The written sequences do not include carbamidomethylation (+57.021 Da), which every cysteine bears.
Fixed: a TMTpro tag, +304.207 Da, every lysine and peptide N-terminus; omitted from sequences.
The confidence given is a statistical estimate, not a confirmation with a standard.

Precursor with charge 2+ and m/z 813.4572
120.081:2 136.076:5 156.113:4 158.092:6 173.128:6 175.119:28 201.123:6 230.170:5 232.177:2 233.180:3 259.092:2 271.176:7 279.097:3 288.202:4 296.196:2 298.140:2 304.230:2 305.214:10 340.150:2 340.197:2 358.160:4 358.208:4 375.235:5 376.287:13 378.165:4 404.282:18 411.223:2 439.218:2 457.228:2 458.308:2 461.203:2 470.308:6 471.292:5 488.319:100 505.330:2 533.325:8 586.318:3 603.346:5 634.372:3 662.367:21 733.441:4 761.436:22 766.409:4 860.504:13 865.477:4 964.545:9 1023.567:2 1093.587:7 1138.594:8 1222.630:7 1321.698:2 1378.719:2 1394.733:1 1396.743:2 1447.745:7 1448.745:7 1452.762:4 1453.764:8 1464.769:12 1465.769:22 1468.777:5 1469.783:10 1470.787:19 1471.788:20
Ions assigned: 175.119 -> y1 +R, 288.202 -> y2 +I, 375.235 -> y3 +S, 488.319 -> y4 +L, 603.346 -> y5 +D, 766.409 -> y6 +Y, 865.477 -> y7 +V, 964.545 -> y8 +V, 1093.587 -> y9 +E, 1222.630 -> y10 +E, 404.282 -> b1 +V, 533.325 -> b2 +E, 662.367 -> b3 +E, 761.436 -> b4 +V, 860.504 -> b5 +V, 1023.567 -> b6 +Y, 1138.594 -> b7 +D, 158.092 -> y1-NH3, 271.176 -> y2-NH3, 358.208 -> y3-NH3, 470.308 -> y4-H2O, 471.292 -> y4-NH3, 586.318 -> y5-NH3, 376.287 -> a1, 505.330 -> a2, 634.372 -> a3, 733.441 -> a4, 173.128 -> internal LS-CO, 201.123 -> internal LS, 259.092 -> internal EE, 279.097 -> internal YD, 340.150 -> internal EEV-H2O, 358.160 -> internal EEV, 378.165 -> internal VYD, 457.228 -> internal EEVV, 136.076 -> imm(Y), 305.214 -> intact tag
Likeliest peptide: VEEVVYDLSIR (0.99)
Modified residues: only the fixed ones
Theoretical neutral mass: 1624.8997 Da
Cleavages seen: 10 of 10
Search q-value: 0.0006
Neutral mass: 1624.900 Da

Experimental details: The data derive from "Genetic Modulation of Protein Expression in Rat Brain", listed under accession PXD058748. Species sampled: Rattus norvegicus. Recorded for this sample: material: whole brain. Protein cleavage by trypsin. The peptide ions were fragmented by HCD; the mass spectrometer was Orbitrap Fusion.